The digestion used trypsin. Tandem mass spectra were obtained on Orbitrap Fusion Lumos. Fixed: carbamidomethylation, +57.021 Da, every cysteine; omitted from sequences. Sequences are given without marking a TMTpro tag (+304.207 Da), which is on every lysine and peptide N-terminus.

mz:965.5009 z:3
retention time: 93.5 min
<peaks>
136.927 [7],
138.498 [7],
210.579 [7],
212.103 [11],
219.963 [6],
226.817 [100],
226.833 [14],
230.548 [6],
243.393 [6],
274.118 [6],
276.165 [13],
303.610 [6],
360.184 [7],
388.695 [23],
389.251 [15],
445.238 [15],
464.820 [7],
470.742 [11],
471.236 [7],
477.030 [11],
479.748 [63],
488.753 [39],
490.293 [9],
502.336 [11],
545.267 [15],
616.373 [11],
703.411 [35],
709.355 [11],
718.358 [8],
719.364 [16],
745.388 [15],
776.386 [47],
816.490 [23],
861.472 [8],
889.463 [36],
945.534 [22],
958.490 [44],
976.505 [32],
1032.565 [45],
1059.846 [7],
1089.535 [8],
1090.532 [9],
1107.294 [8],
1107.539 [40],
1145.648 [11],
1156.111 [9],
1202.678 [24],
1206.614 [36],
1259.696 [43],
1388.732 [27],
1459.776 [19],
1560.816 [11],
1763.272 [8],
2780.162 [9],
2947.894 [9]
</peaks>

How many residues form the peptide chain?
25 amino acid residues.

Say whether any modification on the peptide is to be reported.
No, nothing to report.

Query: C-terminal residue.
Arginine, R.

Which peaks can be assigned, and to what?
276.17 y2 +TR; 389.25 y3 +L; 502.34 y4 +I; 616.37 y5 +N; 703.41 y6 +S; 816.49 y7 +I; 945.53 y8 +E; 1032.57 y9 +S; 1145.65 y10 +L; 1202.68 y11 +G; 1259.70 y12 +G; 1388.73 y13 +E; 1459.78 y14 +A; 1560.82 y15 +T; 490.29 b2 +NA; 719.36 b4 +ND; 776.39 b5 +G; 889.46 b6 +I; 976.51 b7 +S; 1107.54 b8 +M; 1206.61 b9 +V; 958.49 b7-H2O; 1089.54 b8-H2O; 861.47 a6; 1090.53 b8-H2O M+1

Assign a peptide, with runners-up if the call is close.
1. NANDGISMVQTAEGGLSEISNILTR, probability 99%

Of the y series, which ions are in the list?
y2, y3, y4, y5, y6, y7, y8, y9, y10, y11, y12, y13, y14 and y15.